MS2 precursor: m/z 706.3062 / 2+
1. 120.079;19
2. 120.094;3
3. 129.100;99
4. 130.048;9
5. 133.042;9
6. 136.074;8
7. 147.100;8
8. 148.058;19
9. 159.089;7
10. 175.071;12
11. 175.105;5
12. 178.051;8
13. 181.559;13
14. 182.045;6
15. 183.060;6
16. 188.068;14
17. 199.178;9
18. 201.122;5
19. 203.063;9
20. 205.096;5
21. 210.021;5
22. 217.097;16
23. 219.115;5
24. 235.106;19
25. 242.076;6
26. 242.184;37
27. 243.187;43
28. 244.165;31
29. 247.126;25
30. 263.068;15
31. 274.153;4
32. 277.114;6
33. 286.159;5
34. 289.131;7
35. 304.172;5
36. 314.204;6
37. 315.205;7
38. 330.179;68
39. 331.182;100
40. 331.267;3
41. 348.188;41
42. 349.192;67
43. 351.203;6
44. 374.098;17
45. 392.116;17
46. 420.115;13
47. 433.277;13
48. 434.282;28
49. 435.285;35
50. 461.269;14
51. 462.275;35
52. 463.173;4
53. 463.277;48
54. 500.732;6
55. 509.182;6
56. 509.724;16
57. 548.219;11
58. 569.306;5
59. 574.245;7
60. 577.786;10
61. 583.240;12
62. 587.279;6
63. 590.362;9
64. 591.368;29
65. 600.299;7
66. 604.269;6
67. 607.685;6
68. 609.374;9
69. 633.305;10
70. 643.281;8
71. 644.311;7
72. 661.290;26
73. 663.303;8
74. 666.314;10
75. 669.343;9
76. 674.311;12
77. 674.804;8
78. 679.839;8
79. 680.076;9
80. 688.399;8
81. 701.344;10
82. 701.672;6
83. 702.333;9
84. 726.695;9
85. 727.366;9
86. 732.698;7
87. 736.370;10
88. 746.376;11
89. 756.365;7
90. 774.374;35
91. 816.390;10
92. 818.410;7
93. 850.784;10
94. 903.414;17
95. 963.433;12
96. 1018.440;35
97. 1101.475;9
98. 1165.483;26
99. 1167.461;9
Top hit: DSGC(cam)KLLEDM(ox)VE
ID confidence: secure, 99%
Other candidates: none
Calculated monoisotopic mass: 1410.6007 Da
Mass error: -2.0 ppm
Bond coverage: 8 of 11
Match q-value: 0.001
Protein match: Mammaglobin-B (SCGB2A1, O75556)
Protein positions: 19-30
Organism: Homo sapiens
Measured neutral mass: 1410.598 Da
Residues the ladder does not order: D1-S2, G3-C4, K5-L6
Ion assignments: y1-H2O 130.048, immonium C(cam) 133.042, y1 148.058, a2 175.071, b2 203.063, b3-H2O 242.076, y2 247.126, b4 420.115, y4 509.182, b9++ 509.724, b10++ 583.240, b6-H2O 643.281, b6 661.290, a7 746.376, b7-H2O 756.365, b7 774.374, b8 903.414, b9 1018.440, b10-CH4SO 1101.475, b10 1165.483

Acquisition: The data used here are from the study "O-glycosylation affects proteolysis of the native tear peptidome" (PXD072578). Organism: Homo sapiens. Conditions of this sample: material: tear fluid; extract: endogenous peptides (10 kDa filtrate). Protease: none. Measured on Orbitrap Eclipse (HCD).